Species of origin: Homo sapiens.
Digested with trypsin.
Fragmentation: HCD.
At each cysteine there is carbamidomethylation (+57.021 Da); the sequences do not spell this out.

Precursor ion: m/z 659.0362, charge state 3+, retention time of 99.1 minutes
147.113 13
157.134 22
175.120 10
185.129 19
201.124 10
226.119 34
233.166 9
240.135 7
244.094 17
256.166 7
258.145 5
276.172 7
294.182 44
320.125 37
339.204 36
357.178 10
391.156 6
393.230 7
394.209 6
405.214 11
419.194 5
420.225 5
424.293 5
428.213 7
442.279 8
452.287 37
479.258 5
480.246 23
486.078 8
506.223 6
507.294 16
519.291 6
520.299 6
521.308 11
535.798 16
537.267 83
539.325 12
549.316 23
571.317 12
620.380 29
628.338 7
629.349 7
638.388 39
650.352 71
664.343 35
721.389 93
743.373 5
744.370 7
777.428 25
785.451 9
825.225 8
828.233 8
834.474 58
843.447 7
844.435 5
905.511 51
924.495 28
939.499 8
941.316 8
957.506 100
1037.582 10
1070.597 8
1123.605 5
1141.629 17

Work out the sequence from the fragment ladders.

Neutral precursor mass: 1974.087 Da, from m/z 659.0362 at charge 3+.

The y ions, taken from the C-terminus, build up from water plus a proton (19.018):
y1 147.113: +128.095 = K
y2 294.182: +147.069 = F
y? 480.246: +186.064 = a gap that may be W, or A + D, or E + G (this step gives no order)
y? 537.267: +57.021 = G
y? 650.352: +113.085 = L/I
y? 721.389: +71.037 = A
y? 834.474: +113.085 = L/I
y? 905.511: +71.037 = A
MH+ minus the last y ion: 1069.58 = residues left unassigned

Start at 1.007 (a proton) and follow the b series from the N-terminus:
b2 226.119: +225.112 = a gap that may be P + Q (this step gives no order)
b3 339.204: +113.085 = L/I
b4 452.287: +113.083 = L/I
b5 539.325: +87.038 = S
b6 638.388: +99.063 = V
b7 785.451: +147.063 = F
b9 957.506: +172.055 = a gap that may be D + G (this step gives no order)
b10 1070.597: +113.091 = L/I
b11 1141.629: +71.032 = A

Sequence with mass gaps: [225.112]LLSVF[172.055]LALALG[186.064]FK. Read L as L or I.

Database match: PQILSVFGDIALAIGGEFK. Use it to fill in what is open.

The gap of 225.112 is PQ, calculated 225.111.
The gap of 172.055 is GD, calculated 172.048.
The gap of 186.064 is GE, calculated 186.064.
Peptide mass: 1974.083 Da (calculated).

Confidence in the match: 0.99
Assignments: 147.11 [y(1)], 294.18 [y(2)], 480.25 [y(4)], 537.27 [y(5)], 650.35 [y(6)], 721.39 [y(7)], 834.47 [y(8)], 905.51 [y(9)], 226.12 [b(2)], 339.20 [b(3)], 452.29 [b(4)], 539.33 [b(5)], 638.39 [b(6)], 785.45 [b(7)], 957.51 [b(9)], 1070.60 [b(10)], 1141.63 [b(11)], 276.17 [y(2)-18], 405.21 [y(3)-18], 521.31 [b(5)-18], 620.38 [b(6)-18], 939.50 [b(9)-18], 424.29 [a(4)], 157.13 [IA-28 internal], 185.13 [IA internal], 201.12 [LS internal], 244.09 [GGE internal], 256.17 [ALA internal], 320.13 [FGD internal], 357.18 [GDIA internal], 419.19 [VFGD internal]